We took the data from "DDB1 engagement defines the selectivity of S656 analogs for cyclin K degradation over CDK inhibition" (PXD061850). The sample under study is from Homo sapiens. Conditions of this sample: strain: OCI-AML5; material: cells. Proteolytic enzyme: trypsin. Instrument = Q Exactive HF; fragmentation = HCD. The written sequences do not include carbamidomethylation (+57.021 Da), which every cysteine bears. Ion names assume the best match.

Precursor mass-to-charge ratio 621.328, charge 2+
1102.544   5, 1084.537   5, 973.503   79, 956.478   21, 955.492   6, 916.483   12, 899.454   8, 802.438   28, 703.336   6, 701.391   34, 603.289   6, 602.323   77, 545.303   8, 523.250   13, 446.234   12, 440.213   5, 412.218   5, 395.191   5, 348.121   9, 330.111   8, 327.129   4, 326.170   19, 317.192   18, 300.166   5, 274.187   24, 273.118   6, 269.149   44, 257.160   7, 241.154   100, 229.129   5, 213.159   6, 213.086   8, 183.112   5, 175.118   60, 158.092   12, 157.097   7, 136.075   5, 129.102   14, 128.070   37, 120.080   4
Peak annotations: 241.154 a2, 973.503 y10, 602.323 y6, 175.118 y1, 269.149 b2, 701.391 y7, 802.438 y8, 956.478 y10-NH3, 326.170 b3, 317.192 y3, 129.102 int. VG-CO, 523.250 b5-H2O, 446.234 y4, 158.092 y1-NH3, 916.483 y9, 899.454 y9-NH3, 545.303 y5, 157.097 int. VG, 273.118 int. GNT, 955.492 y10-H2O, 229.129 y2-NH3, 300.166 y3-NH3, 440.213 b4, 1084.537 y11-H2O, 412.218 a4, 1102.544 y11
Best match: [Delta:H(2)C(2)]-LEGNTVGVEAAR (probable)
Matched intensity: 82%
Cleavages seen: 10 of 11
Protein's organism: Homo sapiens
Order not shown by the fragments: none